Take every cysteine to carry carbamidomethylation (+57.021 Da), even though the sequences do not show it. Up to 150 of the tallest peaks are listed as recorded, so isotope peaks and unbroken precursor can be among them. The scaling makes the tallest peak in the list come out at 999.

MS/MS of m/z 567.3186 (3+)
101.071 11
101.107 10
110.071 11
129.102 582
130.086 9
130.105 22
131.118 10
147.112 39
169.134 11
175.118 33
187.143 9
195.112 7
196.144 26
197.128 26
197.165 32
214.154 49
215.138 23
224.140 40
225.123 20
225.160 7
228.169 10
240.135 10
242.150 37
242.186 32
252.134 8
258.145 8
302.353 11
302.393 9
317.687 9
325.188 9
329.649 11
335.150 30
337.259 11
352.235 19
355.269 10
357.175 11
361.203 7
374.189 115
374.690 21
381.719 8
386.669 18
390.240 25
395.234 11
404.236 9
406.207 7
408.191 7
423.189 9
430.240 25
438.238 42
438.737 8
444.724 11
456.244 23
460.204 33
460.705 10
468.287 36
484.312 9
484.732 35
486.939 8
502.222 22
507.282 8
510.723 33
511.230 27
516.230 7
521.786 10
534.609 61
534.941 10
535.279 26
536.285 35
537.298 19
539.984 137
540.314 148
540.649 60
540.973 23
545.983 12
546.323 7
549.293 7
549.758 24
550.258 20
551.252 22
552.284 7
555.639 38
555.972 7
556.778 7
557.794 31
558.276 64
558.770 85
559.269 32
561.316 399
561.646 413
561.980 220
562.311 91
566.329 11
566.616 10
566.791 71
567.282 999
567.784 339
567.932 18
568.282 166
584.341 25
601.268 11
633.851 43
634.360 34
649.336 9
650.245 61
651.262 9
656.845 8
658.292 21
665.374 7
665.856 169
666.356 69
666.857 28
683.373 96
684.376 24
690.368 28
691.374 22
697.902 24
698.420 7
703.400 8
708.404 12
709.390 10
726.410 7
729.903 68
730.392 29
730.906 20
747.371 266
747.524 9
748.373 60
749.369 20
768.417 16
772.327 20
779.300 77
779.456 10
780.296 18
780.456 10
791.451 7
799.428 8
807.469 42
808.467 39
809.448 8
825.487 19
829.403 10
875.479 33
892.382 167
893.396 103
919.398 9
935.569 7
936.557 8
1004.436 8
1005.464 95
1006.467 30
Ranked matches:
#1 QLKPTASVKPVQM(ox)EK (confidence 0.99)
PTMs: oxidation on M13; Molecular formula: C74H130N20O23S; Explained intensity: 46%; Cleavages seen: 8 of 14
Labelled peaks:
mz,ion
147.11,y1
423.19,y3
551.25,y4
747.37,y6
374.19,y6^2+
875.48,y7
438.24,y7^2+
665.86,y12^2+
729.90,y13^2+
486.94,y13^3+
242.15,b2
726.41,b7
825.49,b8
129.10,y1-H2O
130.09,y1-NH3
258.15,y2-H2O
683.37,y6-CH4SO
557.79,y10-H2O^2+
656.85,y12-H2O^2+
697.90,y13-CH4SO^2+
224.14,b2-H2O
225.12,b2-NH3
352.24,b3-H2O
708.40,b7-H2O
709.39,b7-NH3
807.47,b8-H2O
404.24,b8-H2O^2+
935.57,b9-H2O
936.56,b9-NH3
468.29,b9-H2O^2+
768.42,b14-H2O^2+
101.07,a1
214.15,a2
698.42,a7
545.98,prec-CH4SO^3+
561.32,prec-H2O^3+
325.19,int. PVQ
357.18,int. PTAS
456.24,int. PTASV
584.34,int. PTASVK
601.27,int. PVQM(ox)E
101.11,Imm-K
130.11,y1-H2O M+1
374.69,y6^2+ M+1
438.74,y7^2+ M+1
561.65,prec-H2O^3+ M+1
561.98,prec-H2O^3+ M+2
562.31,prec-H2O^3+ M+3
666.36,y12^2+ M+1
666.86,y12^2+ M+2
684.38,y6-CH4SO M+1
748.37,y6 M+1
749.37,y6 M+2
808.47,b8-H2O M+1

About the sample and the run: Taxon: Homo sapiens. Experimental condition: material: cultured breast cancer cells. The proteins were cleaved with trypsin. Precursor fragmentation: HCD.